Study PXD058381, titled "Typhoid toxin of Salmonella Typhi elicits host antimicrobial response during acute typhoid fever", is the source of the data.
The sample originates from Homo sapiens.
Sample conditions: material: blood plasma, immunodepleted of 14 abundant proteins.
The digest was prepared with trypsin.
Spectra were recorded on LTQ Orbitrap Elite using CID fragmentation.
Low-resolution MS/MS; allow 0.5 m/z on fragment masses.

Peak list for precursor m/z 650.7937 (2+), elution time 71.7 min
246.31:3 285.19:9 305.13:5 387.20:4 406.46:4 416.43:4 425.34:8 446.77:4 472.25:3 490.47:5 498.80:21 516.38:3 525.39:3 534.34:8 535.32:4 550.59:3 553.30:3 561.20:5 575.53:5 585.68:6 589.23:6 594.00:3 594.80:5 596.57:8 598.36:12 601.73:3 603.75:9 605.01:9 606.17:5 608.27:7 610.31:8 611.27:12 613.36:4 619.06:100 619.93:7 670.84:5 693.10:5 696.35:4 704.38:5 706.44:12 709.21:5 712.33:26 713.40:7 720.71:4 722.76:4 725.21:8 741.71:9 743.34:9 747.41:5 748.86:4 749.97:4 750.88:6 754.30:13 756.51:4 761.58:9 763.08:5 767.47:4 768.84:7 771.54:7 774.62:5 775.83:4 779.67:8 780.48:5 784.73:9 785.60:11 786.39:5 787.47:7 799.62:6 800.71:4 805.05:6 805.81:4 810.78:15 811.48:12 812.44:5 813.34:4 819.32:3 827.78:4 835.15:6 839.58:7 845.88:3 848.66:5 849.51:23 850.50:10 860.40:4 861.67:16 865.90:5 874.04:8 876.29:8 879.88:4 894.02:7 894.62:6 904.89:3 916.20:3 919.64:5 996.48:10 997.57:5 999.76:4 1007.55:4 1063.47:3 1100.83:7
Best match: (+27.99)-YIFHNFM(+15.99)ER - very low, 35%
Observed mass: 1299.573 Da
Explained peaks:
| m/z | ion |
|---|---|
| 425.34 | y6++ |
| 498.80 | y7++ |
| 598.36 | y4+ |
| 712.33 | y5+ |
| 713.40 | y5+ isotope |
| 849.51 | y6+ |
| 850.50 | b6+ |
| 996.48 | y7+ |